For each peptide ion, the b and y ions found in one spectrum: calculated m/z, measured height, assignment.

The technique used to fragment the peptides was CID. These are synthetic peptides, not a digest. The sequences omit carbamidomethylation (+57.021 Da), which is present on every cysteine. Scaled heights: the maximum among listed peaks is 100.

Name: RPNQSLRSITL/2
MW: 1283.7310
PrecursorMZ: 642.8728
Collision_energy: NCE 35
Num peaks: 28
233.150 10 y2
254.161 9 b2
292.151 1 b5++
295.187 1 y5++
346.234 1 y3
368.204 4 b3
395.245 5 y7++
426.744 37 b7++
433.266 2 y4
459.274 2 y8++
470.260 20 b8++
496.263 12 b4
516.296 1 y9++
526.802 19 b9++
564.822 9 y10++
577.325 100 b10++
583.295 8 b5
589.367 6 y5
696.379 15 b6
702.451 8 y6
789.483 5 y7
852.480 2 b7
917.541 5 y8
939.512 1 b8
1031.584 9 y9
1052.596 1 b9
1128.637 37 y10
1153.644 2 b10

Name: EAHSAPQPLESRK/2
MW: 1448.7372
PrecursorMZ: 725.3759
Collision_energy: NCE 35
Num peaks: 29
297.138 1 b6++
303.214 1 y2
338.146 10 b3
361.167 1 b7++
390.246 13 y3
425.178 8 b4
466.235 1 b9++
496.215 24 b5
513.291 1 y9++
519.289 5 y4
530.757 1 b10++
556.807 2 y10++
574.273 1 b11++
593.268 1 b6
625.336 46 y11++
632.373 1 y5
652.323 14 b12++
729.425 5 y6
818.379 1 b8
857.484 2 y7
931.463 3 b9
954.537 100 y8
1025.574 21 y9
1060.506 9 b10
1112.606 25 y10
1147.538 1 b11
1249.665 1 y11
1303.639 1 b12
1320.702 1 y12

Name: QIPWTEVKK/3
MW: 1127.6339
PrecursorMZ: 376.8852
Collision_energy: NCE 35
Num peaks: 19
147.113 1 y1
187.642 1 y3++
242.150 7 b2
252.163 1 y4++
275.208 1 y2
302.687 6 y5++
374.276 1 y3
395.727 7 y6++
444.253 100 y7++
491.771 3 b8++
500.795 3 y8++
503.319 3 y4
525.282 1 b4
604.366 2 y5
626.330 1 b5
755.372 1 b6
790.446 1 y6
854.441 1 b7
887.499 1 y7

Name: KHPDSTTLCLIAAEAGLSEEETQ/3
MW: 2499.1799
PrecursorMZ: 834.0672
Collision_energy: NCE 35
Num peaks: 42
248.124 2 y2
266.161 1 b2
283.140 1 b5++
363.214 1 b3
377.167 1 y3
384.188 1 b7++
440.730 1 b8++
478.241 1 b4
506.209 2 y4
520.745 10 b9++
565.273 1 b5
577.287 16 b10++
633.829 100 b11++
635.252 38 y5
666.321 2 b6
669.348 19 b12++
704.866 54 b13++
722.284 9 y6
767.368 4 b7
769.388 36 b14++
804.906 39 b15++
833.417 1 b16++
880.452 9 b8
889.959 27 b17++
892.389 11 y8
933.475 12 b18++
963.427 14 y9
997.996 4 b19++
1040.483 3 b9
1092.469 18 y10
1153.567 3 b10
1163.506 18 y11
1186.550 1 y22++
1234.543 35 y12
1266.651 2 b11
1337.688 1 b12
1347.627 8 y13
1408.725 1 b13
1460.712 2 y14
1537.768 1 b14
1608.805 1 b15
1620.742 1 y15

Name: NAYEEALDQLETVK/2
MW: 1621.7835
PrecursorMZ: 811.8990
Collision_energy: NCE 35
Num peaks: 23
246.181 5 y2
347.229 35 y3
349.151 13 b3
476.271 53 y4
478.193 18 b4
573.306 6 y10++
589.356 16 y5
607.236 14 b5
678.273 32 b6
717.414 20 y6
791.357 57 b7
832.441 100 y7
906.384 16 b8
945.525 45 y8
1016.562 46 y9
1034.443 22 b9
1145.605 39 y10
1147.527 48 b10
1274.647 29 y11
1276.569 51 b11
1377.617 16 b12
1437.711 8 y12
1476.685 31 b13